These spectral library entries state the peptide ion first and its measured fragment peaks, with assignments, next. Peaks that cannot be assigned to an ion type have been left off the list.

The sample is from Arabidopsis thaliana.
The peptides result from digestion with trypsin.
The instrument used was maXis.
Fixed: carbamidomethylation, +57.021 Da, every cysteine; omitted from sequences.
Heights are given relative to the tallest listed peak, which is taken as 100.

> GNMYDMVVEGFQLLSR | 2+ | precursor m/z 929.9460
262.152   52 y2
488.314   23 y4
616.376   82 y5
712.246   40 b6
783.315   16 a7
794.285   38 b7-NH3
811.317   45 b7
820.466   100 y7
892.376   19 b8-H2O
949.507   98 y8
1048.575   90 y9
1147.649   42 y10
1393.712   32 y12
Estimated confidence: 0.99